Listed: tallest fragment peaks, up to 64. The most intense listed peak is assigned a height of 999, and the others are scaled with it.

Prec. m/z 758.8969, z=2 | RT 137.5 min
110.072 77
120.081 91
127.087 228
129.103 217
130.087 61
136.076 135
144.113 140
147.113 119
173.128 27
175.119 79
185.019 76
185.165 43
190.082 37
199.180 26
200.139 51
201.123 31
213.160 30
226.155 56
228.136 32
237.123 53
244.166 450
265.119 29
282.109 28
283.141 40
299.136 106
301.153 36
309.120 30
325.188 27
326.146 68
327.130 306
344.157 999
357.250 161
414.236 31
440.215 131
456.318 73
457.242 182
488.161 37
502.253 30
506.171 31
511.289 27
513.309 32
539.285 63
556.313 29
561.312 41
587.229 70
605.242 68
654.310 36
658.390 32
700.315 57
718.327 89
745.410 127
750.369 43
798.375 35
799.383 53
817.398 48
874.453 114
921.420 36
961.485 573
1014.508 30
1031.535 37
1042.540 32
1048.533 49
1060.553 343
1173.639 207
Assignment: (+43.01)-DGKLVSESSDVLPK - very strong
PTMs: carbamylation on the N-terminus
Elemental formula: C64H109N17O25
Theoretical neutral mass: 1515.7781 Da
Error: +0.8 ppm
Matched intensity: 66%
Cleavages seen: 9 of 13
Source protein: Keratin, type II cytoskeletal 8 (KRT8, P05787)
Location: 470-483
Ions assigned: 344.157 (b3); 961.485 (y9); 244.166 (y2); 1060.553 (y10); 327.130 (b3-NH3); 129.103 (y1-H2O); 1173.639 (y11); 457.242 (b4); 357.250 (y3); 440.215 (b4-NH3); 745.410 (y7); 147.113 (y1); 874.453 (y8); 456.318 (y4); 326.146 (b3-H2O); 539.285 (b5-NH3); 130.087 (y1-NH3); 226.155 (y2-H2O); 185.165 (internal-LV-CO); 1042.540 (y10-H2O); 213.160 (internal-LV); 556.313 (b5)

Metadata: In terms of species, the sample is from Homo sapiens. Sample conditions: material: high-grade serous ovarian tumour tissue; clinical group: high-grade serous ovarian cancer. The peptides come from proteins digested with trypsin. Which fragmentation method? HCD.